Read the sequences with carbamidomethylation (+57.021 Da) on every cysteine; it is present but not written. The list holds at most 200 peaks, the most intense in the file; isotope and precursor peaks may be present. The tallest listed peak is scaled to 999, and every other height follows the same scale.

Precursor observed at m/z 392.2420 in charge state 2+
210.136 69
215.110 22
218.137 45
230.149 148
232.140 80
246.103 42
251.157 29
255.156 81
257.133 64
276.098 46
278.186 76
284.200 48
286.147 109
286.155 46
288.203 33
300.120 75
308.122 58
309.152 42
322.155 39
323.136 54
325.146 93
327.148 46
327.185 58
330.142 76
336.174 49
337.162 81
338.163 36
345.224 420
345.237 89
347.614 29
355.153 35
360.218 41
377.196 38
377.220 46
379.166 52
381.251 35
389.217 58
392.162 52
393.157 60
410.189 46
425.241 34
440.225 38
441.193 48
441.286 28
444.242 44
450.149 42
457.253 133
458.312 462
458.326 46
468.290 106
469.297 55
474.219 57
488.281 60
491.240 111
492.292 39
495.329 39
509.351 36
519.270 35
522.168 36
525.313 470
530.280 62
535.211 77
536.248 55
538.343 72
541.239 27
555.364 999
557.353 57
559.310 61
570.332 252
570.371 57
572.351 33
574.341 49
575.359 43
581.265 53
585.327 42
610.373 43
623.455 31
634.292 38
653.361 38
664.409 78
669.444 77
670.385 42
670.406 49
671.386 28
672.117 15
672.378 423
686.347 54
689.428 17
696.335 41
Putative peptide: IDPLIGR [0.99]
Modifications: none | Elemental formula: C35H62N10O10 | Monoisotopic mass: 782.4650 Da | Precursor error: +5.6 ppm | Share of listed intensity explained: 32% | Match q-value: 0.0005 | Protein match: ClpA, ATP-dependent Clp protease, ATP-binding subunit ClpA (clpA, Q57CX0) | Protein's organism: Brucella abortus | Observed mass: 782.469 Da
Ions assigned: 215.110 y2-17; 232.140 y2; 278.186 y5^2; 327.185 y6-17^2; 345.224 y3; 381.251 PLIG internal; 441.286 y4-17; 458.312 y4; 538.343 y5-17; 555.364 y5; 653.361 y6-17; 670.385 y6; 671.386 y6 iso1

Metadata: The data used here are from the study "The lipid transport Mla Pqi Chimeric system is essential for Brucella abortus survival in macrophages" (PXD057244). The sample comes from Brucella abortus. Conditions of this sample: material: cell lysate; extract: Strep-tag affinity pull-down of MpcA (MagStrep XT beads). Digestion: trypsin. For these measurements the instrument was timsTOF Pro.